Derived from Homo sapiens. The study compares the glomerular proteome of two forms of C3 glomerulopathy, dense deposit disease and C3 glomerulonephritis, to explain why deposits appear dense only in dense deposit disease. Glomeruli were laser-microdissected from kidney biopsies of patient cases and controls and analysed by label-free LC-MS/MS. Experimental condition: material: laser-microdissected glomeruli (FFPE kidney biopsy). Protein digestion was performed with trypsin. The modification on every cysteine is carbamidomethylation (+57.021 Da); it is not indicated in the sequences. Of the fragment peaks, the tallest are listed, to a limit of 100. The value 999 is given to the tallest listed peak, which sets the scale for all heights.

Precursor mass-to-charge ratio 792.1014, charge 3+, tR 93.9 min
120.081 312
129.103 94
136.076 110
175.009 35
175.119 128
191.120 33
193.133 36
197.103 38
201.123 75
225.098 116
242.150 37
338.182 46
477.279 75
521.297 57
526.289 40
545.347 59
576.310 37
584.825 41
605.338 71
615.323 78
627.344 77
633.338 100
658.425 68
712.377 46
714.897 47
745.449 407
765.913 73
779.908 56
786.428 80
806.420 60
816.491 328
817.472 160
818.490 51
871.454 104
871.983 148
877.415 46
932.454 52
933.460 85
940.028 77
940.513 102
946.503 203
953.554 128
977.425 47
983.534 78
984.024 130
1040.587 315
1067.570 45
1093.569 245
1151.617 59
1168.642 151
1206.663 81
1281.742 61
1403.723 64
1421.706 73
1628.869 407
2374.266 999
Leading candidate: (-17.03)-QLALSHLAEFLQSHASLSGILR
Probability: 0.99
Next best: none found
Modified residues: cyclisation to pyroglutamate on the N-terminus; Chemical formula: C107H172N30O31; Monoisotopic mass: 2373.2805 Da; Precursor mass error: +0.8 ppm; Bonds covered: 15 of 21; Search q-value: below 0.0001
Fragment ions:
175.119 y1
545.347 y5
658.425 y6
745.449 y7
816.491 y8
953.554 y9
477.279 y9^2+
1040.587 y10
1168.642 y11
584.825 y11^2+
1281.742 y12
714.897 y13^2+
1628.869 y15
940.028 y17^2+
983.534 y18^2+
633.338 b6
817.472 b8
946.503 b9
1093.569 b10
1206.663 b11
779.908 b14^2+
1151.617 y11-NH3
576.310 y11-NH3^2+
615.323 b6-H2O
1403.723 b13-H2O
806.420 b15-H2O^2+
605.338 a6
786.428 parent-NH3^3+
197.103 int(SH-CO)
201.123 int(LS)
225.098 int(SH)
242.150 int(LQ)
338.182 int(LSH)
120.081 imm F